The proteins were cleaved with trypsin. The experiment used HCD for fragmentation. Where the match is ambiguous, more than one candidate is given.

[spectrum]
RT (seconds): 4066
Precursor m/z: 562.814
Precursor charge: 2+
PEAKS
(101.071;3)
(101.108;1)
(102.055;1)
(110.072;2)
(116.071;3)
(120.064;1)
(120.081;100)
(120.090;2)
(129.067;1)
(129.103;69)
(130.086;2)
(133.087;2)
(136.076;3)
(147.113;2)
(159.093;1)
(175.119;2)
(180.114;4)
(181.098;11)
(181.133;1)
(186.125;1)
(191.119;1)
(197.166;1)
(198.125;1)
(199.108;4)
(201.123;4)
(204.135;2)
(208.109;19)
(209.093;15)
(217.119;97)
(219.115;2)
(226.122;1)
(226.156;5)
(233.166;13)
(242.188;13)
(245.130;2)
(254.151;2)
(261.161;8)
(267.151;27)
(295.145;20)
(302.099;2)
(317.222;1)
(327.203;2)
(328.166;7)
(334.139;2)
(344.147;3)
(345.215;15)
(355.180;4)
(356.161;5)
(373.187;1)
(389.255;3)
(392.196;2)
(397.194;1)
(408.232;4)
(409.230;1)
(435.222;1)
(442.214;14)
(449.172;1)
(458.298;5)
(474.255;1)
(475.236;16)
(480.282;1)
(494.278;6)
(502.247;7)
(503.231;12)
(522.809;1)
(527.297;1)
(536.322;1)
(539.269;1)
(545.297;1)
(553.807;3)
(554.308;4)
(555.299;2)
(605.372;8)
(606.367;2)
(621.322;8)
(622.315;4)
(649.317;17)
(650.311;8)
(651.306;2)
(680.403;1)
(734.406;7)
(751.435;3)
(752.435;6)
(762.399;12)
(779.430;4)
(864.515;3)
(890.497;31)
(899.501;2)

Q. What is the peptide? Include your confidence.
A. QPFFFLKPT
Chance of being right: 99%
Not ruled out: none close

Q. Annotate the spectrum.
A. imm. F 120.081 | y2 217.119 | b7-H2O 890.497 | int. FF-CO 267.151 | int. FF 295.145 | b2-H2O 208.109 | b5-H2O 649.317 | y3 345.215 | b2-NH3 209.093 | int. FFF 442.214 | int. FL-CO 233.166 | int. LK 242.188 | b6-H2O 762.399 | b4-NH3 503.231 | y5 605.372 | int. FL 261.161 | b4-H2O 502.247 | b8-H2O²⁺ 494.278 | y6 752.435 | int. KP 226.156 | y4 458.298 | b3-NH3 356.161 | precursor-NH3²⁺ 554.308 | y2-H2O 199.108 | b3-H2O 355.180 | int. FLK 389.255 | precursor-H2O²⁺ 553.807 | a1 101.071 | int. PFF 392.196 | int. FFFL 555.299 | y7 899.501 | int. PF 245.130 | y3-H2O 327.203 | int. PFFF 539.269 | a2 198.125 | y1-H2O 102.055 | b3 373.187 | b2 226.122 | imm. K 101.108 | y1 120.064 | int. FFLK 536.322

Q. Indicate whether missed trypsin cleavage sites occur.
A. No missed sites.

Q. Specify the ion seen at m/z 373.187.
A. m/z 373.187 = b3; the first 3 residues (QPF), charge 1+.